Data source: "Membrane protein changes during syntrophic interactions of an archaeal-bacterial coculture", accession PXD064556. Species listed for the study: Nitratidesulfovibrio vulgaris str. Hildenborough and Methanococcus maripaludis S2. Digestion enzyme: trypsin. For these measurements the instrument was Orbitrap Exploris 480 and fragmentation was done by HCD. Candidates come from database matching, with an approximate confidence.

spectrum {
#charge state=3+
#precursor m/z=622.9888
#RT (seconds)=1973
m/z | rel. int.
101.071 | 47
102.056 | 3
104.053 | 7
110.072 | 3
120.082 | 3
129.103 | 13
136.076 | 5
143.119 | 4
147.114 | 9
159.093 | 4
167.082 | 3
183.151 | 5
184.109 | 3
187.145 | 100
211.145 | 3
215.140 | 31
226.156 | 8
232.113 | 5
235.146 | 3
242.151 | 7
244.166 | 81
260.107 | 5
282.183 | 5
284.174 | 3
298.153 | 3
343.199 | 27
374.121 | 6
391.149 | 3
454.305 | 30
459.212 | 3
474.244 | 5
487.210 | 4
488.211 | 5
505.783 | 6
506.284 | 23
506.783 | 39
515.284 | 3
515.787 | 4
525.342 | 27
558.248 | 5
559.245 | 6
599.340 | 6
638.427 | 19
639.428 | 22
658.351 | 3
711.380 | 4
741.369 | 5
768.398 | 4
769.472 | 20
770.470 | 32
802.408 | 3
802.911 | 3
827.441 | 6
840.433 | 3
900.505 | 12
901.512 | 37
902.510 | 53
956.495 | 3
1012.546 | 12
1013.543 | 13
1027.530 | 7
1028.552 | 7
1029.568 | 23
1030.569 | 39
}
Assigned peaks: 129.103 -> y1-H2O | 147.114 -> y1 | 104.053 -> immonium M | 1027.530 -> y9 | 827.441 -> y7 | 599.340 -> y5 | 741.369 -> b6 | 159.093 -> immonium W | 102.056 -> immonium E | 298.153 -> b2-NH3 | 284.174 -> y2 | 110.072 -> immonium H | 956.495 -> y8 | 840.433 -> b7
Proposed sequence: WKEPEAVAEDILAMHK [90%]
Calculated mass: 1865.9346 Da; Bond coverage: 7 of 15; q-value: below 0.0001; Organism: Methanococcus maripaludis; Observed mass: 1865.945 Da; Residues whose order the peaks leave open: W1-A6, D10-I11, L12-M14
Further peaks fit a co-eluting peptide: TLQMMLAPIPK [z=2] - 215.140 -> b2 | 244.166 -> y2 | 343.199 -> b3 | 454.305 -> y4 | 474.244 -> b4 | 525.342 -> y5 | 638.427 -> y6 | 769.472 -> y7